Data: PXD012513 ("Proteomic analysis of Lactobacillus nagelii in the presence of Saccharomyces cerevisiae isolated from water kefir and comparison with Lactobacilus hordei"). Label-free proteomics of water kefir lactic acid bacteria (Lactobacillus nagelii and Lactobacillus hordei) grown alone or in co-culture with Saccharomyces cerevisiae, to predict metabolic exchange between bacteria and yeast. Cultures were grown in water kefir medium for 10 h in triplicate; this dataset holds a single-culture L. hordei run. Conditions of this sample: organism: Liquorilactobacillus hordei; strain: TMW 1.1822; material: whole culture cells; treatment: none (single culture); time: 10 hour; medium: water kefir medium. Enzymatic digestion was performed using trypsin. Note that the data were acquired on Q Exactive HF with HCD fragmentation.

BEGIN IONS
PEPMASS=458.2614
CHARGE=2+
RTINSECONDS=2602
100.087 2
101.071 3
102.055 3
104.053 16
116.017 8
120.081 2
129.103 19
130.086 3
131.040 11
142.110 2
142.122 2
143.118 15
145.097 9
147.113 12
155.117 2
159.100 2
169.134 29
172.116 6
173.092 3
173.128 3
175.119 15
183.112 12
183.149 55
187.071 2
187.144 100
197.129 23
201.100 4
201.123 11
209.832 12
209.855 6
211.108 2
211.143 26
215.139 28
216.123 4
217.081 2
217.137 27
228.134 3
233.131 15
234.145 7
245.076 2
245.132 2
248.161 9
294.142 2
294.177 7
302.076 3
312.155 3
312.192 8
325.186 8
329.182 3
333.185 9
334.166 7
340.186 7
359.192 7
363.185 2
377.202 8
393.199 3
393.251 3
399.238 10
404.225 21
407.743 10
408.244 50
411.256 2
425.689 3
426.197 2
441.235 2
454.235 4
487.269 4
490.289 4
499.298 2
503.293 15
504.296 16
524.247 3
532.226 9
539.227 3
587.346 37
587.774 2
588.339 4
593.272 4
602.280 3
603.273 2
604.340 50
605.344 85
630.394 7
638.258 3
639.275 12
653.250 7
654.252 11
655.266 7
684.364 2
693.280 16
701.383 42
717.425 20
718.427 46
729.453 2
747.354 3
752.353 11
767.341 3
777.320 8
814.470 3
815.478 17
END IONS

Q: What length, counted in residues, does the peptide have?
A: 8 residues long.

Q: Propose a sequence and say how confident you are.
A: TLNPIETK, probability 0.99

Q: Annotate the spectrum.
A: a2 (187.144); y6 (701.383); y5 (587.346); b2 (215.139); b2-H2O (197.129); y1-H2O (129.103); y1 (147.113); y7^2 (407.743); y2 (248.161); y3 (377.202); internal LNP (325.186); y3-H2O (359.192); y5^2 (294.177); internal PIE (340.186); y4 (490.289); y7 (814.470); y1-NH3 (130.086); b3 (329.182); b3-NH3 (312.155); immonium E (102.055); y6-NH3 (684.364); internal PIET (441.235)